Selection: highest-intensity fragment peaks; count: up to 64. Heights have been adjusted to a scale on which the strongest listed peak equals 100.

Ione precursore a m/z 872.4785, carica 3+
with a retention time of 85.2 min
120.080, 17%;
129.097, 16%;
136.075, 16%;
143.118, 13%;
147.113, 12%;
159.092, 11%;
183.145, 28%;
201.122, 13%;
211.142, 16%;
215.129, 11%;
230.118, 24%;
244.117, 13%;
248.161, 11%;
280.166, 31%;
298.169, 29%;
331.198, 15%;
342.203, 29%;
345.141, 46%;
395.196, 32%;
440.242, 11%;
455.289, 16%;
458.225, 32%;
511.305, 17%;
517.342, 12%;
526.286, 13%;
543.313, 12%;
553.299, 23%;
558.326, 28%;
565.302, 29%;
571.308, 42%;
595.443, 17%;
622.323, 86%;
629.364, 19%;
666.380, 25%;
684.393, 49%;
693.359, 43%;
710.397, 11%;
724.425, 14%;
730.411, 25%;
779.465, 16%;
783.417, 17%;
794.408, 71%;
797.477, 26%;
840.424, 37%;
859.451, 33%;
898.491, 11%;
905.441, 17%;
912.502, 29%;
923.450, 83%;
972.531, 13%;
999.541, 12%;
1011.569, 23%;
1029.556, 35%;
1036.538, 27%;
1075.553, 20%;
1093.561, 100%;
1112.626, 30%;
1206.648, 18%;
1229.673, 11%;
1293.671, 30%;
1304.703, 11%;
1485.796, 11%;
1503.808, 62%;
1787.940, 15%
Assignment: TQDLLLLDVTPLSLGIETAGGIM[+15.9949]TK, almost certain
Mods: oxidation on M23 | Precursor error: -0.1 ppm | Explained intensity: 75% | Bond coverage: 20 of 24
Ion assignments:
147.113,y1
201.122,int. VT
248.161,y2
331.198,y3-CH4SO
342.203,int. DLL
345.141,b3
395.196,y3
455.289,int. DLLL
458.225,b4
543.313,a5
553.299,b5-H2O
558.326,y6-CH4SO
565.302,y5
571.308,b5
622.323,y6
629.364,y7-CH4SO
666.380,b6-H2O
684.393,b6
693.359,y7
730.411,y8-CH4SO
779.465,b7-H2O
794.408,y8
797.477,b7
859.451,y9-CH4SO
905.441,y9-H2O
912.502,b8
923.450,y9
972.531,y10-CH4SO
1011.569,b9
1029.556,y11-CH4SO
1036.538,y10
1075.553,y11-H2O
1093.561,y11
1112.626,b10
1206.648,y12
1229.673,y13-CH4SO
1293.671,y13
1485.796,y15-H2O
1503.808,y15

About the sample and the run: Proteolysis was carried out with trypsin.